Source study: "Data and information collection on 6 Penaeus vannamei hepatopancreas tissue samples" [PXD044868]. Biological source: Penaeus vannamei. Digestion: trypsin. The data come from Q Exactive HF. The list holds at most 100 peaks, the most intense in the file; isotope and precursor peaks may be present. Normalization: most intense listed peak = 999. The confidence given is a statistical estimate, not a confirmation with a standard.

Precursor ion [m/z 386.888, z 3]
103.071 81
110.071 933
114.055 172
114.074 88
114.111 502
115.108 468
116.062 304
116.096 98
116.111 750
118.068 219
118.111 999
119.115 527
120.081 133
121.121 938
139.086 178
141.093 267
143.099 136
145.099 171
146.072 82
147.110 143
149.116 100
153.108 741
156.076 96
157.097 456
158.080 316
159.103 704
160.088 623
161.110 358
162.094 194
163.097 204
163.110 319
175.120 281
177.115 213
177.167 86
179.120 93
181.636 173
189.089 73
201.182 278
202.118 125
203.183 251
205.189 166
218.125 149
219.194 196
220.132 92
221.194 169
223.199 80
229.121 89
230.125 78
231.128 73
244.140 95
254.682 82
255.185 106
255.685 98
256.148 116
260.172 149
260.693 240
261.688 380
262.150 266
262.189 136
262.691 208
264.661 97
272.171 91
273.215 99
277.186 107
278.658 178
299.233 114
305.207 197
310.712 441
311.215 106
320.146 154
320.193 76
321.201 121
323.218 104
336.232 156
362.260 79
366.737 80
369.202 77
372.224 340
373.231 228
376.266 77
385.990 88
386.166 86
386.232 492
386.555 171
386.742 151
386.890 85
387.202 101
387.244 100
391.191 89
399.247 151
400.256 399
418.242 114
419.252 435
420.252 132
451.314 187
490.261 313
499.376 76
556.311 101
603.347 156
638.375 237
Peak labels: imm H 110.07, reporter 114.11, reporter 115.11, reporter 116.11, reporter 118.11, reporter 119.12, reporter 121.12, y1 175.12, y2-H2O 244.14, y2 262.15, b2²⁺ 278.66, p³⁺ 386.89, y3 391.19, b1 419.25, b1 M+1 420.25, y4 490.26, b2 556.31, y5 603.35
Best hit: (itraq8)-NHLVESR, probability 98%
Mods: an iTRAQ 8-plex tag on the N-terminus; Elemental formula: C42[13C]7H83N16[15N]O15; Calculated monoisotopic mass: 1157.6460 Da; Matched intensity: 32%; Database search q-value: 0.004; Order not fixed by the main ion series: none